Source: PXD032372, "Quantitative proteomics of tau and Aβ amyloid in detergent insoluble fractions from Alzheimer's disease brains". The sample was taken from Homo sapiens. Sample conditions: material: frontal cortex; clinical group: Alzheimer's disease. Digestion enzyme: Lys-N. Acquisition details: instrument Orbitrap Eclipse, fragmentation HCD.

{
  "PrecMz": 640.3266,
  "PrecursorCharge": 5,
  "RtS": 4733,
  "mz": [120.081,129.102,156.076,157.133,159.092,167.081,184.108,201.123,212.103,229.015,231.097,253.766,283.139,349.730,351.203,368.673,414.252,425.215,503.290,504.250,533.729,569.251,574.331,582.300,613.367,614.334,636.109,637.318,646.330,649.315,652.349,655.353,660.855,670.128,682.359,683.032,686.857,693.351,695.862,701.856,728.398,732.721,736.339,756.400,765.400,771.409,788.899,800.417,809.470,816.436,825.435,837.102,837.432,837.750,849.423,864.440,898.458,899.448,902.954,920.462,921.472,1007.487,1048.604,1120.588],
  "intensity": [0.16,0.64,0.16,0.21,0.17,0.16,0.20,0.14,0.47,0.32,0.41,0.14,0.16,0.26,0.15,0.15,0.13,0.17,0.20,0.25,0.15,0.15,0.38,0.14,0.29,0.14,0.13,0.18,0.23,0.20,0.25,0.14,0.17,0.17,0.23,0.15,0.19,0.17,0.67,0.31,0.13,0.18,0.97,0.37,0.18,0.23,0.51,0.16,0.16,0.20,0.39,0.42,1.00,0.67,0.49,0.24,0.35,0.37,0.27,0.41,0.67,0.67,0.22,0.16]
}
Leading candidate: KKVADALTNAVAHVDDM[+15.9949]PNALSALSDLH[+57.0215]AH
P(correct): 20%
Could also be: KKVADALTNAVAHVDDM[+15.9949]PNALSALSD[+57.0215]LHAH [10%]; KKVADALTNAVAHVDDM[+15.9949]PNALSALSDLHAH[+57.0215] [5%]
Identified fragments for the leading candidate: y1 (156.076) | y5 (649.315) | y6 (736.339) | y6^2+ (368.673) | y7 (849.423) | y7^2+ (425.215) | y8 (920.462) | y9 (1007.487) | y9^2+ (504.250) | y10 (1120.588) | y13^2+ (701.856) | b2^2+ (129.102) | b6 (613.367) | b8^2+ (414.252) | b17^2+ (898.458) | b20^3+ (693.351) | b16-NH3^2+ (816.436) | int. PNA (283.139)